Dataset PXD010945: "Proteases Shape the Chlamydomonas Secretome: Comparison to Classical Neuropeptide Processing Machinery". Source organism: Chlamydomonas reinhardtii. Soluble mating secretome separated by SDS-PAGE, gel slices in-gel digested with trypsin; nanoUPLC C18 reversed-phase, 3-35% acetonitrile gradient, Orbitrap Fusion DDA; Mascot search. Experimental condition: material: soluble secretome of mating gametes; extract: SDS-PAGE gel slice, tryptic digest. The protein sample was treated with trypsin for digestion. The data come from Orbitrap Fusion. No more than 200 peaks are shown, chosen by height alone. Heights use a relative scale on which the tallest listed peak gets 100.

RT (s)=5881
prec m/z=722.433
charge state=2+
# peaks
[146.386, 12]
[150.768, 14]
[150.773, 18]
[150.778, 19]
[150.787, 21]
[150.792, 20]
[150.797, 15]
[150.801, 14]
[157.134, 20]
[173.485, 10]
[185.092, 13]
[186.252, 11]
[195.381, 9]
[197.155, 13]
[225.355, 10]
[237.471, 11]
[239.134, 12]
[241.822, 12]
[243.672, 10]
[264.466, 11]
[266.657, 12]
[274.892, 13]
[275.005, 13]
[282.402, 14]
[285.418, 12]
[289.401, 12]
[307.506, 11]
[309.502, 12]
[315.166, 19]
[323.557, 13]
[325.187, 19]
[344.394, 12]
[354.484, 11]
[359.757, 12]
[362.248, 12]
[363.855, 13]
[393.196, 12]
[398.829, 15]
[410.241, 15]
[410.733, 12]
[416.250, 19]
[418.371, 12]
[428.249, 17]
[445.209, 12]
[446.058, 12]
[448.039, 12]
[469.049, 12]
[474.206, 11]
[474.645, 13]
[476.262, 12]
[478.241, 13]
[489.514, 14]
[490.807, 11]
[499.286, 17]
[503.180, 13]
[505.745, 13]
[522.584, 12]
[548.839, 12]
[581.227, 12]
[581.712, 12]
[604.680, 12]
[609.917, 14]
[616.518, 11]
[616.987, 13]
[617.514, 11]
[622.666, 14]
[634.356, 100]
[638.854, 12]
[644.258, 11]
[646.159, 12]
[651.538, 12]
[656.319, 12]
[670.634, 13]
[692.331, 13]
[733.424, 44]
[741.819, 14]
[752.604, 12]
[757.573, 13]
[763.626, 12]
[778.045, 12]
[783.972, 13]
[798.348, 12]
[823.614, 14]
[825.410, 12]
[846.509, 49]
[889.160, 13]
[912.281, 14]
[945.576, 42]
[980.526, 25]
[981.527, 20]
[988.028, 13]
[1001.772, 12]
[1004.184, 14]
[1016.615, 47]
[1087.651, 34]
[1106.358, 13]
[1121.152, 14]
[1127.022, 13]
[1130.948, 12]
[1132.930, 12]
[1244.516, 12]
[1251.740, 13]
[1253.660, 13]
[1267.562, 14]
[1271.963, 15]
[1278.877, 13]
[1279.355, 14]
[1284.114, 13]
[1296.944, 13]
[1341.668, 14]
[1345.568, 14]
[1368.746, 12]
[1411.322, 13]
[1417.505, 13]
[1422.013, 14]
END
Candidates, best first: {"ALATAAVIVPNLYK": "good, 90%"}
Theoretical neutral mass: 1442.8497 Da; Backbone bonds with an ion: 6 of 13; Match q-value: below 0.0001; Observed mass: 1442.851 Da
Labelled peaks:
y_5 634.36
y_6 +V 733.42
y_7 +I 846.51
y_8 +V 945.58
y_9 +A 1016.62
y_10 +A 1087.65
b_5 428.25
b_6 +A 499.29
b_5-H2O 410.24
a_2 157.13
internal-ATAA 315.17
internal-PNL 325.19